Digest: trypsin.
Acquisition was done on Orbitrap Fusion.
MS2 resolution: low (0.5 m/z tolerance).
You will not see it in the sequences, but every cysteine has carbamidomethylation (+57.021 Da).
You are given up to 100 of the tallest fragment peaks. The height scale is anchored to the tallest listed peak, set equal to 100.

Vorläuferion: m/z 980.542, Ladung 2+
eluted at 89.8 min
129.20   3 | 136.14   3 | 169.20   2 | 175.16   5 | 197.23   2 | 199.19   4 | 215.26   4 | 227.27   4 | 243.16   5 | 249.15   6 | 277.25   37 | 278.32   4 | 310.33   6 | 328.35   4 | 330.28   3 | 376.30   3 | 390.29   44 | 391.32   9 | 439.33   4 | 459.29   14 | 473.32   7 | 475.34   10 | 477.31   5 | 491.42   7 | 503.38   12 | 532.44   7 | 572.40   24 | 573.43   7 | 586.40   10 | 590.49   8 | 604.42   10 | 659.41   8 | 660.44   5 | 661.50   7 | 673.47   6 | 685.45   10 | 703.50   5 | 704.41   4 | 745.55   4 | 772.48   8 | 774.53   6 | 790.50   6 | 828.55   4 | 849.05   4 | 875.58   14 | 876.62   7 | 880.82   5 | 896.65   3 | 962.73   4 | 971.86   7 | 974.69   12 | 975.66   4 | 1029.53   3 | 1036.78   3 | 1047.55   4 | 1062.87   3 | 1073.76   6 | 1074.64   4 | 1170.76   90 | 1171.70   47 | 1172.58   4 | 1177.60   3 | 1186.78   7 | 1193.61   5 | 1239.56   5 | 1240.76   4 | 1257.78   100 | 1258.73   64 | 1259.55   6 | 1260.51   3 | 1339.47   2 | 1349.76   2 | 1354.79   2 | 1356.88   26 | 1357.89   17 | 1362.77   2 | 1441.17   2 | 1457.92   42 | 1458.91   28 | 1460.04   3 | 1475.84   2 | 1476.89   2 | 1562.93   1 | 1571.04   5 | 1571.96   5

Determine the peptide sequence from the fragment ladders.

For precursor m/z 980.542 and charge 2+: neutral mass 1959.069 Da.

y series, C-terminal end first, starting from the mass of water plus a proton (19.018):
y1 175.16: +156.14 = R
y? 475.34: +300.18 = maybe H + Y, or N + W; order not shown
y? 532.44: +57.10 = G
y? 661.50: +129.06 = E
y? 774.53: +113.03 = L/I
y? 875.58: +101.05 = T
y? 974.69: +99.11 = V
y? 1073.76: +99.07 = V
y? 1170.76: +97.00 = P
y? 1257.78: +87.02 = S
y? 1356.88: +99.10 = V
y? 1457.92: +101.04 = T
y? 1571.04: +113.12 = L/I
From: last y ion; to: whole peptide (MH+); difference: 389.04 = residues not identified by this step

b-ion ladder, read starting at the N-terminus, from a single proton (1.007):
b2 277.25: +276.24 = maybe E + F, or E + M(+15.99), or L/I + Y; order not shown
b3 390.29: +113.04 = L/I
b4 503.38: +113.09 = L/I
b5 604.42: +101.04 = T
b6 703.50: +99.08 = V
b7 790.50: +87.00 = S
b? 1186.78: +396.28 = residues not identified by this step

Together the steps give <276.24>LLTVSPVVTLEG<300.18>R, with each open stretch written as its mass. L = Leu or Ile.

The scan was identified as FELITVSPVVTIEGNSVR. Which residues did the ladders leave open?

Gap 276.24 -> FE (276.111)
Gap 300.18 -> NSV (300.143)
Total: 1959.068 Da calculated, 1959.069 Da from the precursor.

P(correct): 0.99
Peaks accounted for: y12 1257.78, y11 1170.76, y12 M+1 1258.73, y11 M+1 1171.70, b3 390.29, y14 1457.92, b2 277.25, y14 M+1 1458.91, y13 1356.88, y13 M+1 1357.89, y8 875.58, y9 974.69, b4 503.38, b6-H2O 685.45, b5-H2O 586.40, y4 475.34, b5 604.42, b3 M+1 391.32, b7-H2O 772.48, y6 661.50, y8 M+1 876.62, y5 532.44, b11 1186.78, y10 1073.76, a2 249.15, y7 774.53, b7 790.50, b6 703.50, y15 1571.04, y1 175.16, y9 M+1 975.66, y10 M+1 1074.64